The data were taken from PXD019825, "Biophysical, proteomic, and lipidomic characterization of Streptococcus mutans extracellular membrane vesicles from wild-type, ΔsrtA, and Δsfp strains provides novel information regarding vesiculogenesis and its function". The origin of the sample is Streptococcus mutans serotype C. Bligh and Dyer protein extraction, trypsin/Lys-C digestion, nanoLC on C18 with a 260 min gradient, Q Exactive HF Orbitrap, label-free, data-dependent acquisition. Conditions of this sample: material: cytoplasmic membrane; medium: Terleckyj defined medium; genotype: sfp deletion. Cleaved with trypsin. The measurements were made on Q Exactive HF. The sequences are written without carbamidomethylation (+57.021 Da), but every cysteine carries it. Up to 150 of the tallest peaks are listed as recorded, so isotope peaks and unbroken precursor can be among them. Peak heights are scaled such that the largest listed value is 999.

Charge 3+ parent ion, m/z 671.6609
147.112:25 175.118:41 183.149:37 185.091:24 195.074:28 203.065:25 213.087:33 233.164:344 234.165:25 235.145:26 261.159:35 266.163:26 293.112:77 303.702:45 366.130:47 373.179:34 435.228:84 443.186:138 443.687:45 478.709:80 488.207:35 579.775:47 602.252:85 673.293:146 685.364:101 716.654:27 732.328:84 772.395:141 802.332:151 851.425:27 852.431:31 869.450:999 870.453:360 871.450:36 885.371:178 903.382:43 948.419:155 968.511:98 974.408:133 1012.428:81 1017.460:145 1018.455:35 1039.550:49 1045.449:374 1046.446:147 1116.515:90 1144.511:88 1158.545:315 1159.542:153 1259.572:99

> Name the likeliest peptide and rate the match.
RTDDNAETAAVPSYSFIR
Match confidence: high

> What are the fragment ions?
175.118: y1
685.364: y5
772.395: y6
869.450: y7
435.228: y7²⁺
968.511: y8
1039.550: y9
373.179: b3
488.207: b4
602.252: b5
673.293: b6
802.332: b7
903.382: b8
974.408: b9
1045.449: b10
1144.511: b11
851.425: y7-H2O
852.431: y7-NH3
293.112: b5-NH3²⁺
885.371: b8-H2O
443.186: b8-H2O²⁺
478.709: b9-H2O²⁺
1017.460: a10
1116.515: a11
185.091: internal-PS
233.164: internal-FI-CO
261.159: internal-FI
234.165: internal-FI-CO+i
443.687: b8-H2O²⁺+i
870.453: y7+i
871.450: y7+2i
1018.455: a10+i
1046.446: b10+i

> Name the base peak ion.
For m/z 869.450, the assignment is y7: the last 7 residues (PSYSFIR), charge 1+.

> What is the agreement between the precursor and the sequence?
The theoretical m/z is 671.6606, which gives an error of +0.5 ppm.